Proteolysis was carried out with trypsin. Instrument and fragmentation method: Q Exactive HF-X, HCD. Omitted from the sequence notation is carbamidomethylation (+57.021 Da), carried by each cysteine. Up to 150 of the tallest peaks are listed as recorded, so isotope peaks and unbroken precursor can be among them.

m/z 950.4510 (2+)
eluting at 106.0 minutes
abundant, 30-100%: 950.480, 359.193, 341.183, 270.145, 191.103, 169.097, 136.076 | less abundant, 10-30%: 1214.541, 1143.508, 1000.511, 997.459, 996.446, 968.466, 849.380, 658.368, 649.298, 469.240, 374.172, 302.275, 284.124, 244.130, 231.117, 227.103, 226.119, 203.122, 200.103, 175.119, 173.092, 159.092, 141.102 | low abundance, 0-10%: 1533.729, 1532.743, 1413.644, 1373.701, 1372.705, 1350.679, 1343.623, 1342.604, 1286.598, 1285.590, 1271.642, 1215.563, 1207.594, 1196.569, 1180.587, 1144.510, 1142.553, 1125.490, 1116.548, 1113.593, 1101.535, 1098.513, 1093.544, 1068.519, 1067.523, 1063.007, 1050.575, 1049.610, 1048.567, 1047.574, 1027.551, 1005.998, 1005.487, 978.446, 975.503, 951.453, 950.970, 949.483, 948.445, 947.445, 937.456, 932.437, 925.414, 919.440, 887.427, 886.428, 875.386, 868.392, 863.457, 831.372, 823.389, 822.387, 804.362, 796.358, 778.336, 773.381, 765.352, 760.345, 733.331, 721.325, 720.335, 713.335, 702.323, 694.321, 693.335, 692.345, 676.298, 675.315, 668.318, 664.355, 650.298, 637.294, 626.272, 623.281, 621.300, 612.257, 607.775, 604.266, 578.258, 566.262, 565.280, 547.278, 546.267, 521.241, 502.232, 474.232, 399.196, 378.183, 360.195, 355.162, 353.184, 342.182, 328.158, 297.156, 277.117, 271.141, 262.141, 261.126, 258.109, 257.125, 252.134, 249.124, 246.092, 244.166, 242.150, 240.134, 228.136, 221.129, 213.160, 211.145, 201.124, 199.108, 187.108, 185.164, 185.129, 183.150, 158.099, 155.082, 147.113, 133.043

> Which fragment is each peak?
ion	m/z
y2 +TA	191.103
y3 +A	262.141
y4 +P	359.193
b3 +AGP	226.119
b4 +E	355.162
b5 +F	502.232
b6 +F	649.298
b7 +A	720.335
b8 +E	849.380
b9 +F	996.446
b10 +F	1143.508
b11 +A	1214.541
b12 +A	1285.590
b13 +G	1342.604
b14 +A	1413.644
y2-H2O	173.092
y3-H2O	244.130
y4-H2O	341.183
y5-H2O	469.240
y10-NH3	887.427
b7-H2O	702.323
b8-H2O	831.372
b9-H2O	978.446
b10-H2O	1125.490
a5	474.232
a6	621.300
a7	692.345
internal AAG	200.103
internal PAT-H2O	252.134
internal GAQ	257.125
internal PAT	270.145
internal AAGA	271.141
internal GPE	284.124
internal AQP	297.156
internal PEF	374.172
internal PEFF	521.241
y4 13C	360.195
b6 13C	650.298
b10 13C	1144.510
b12 13C	1286.598

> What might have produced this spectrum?
AGPEFFAEFFAAGAQPATA [99%]

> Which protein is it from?
hydroxymethylbilane synthase (PBGD, D7FMY2), residues 355 to 373.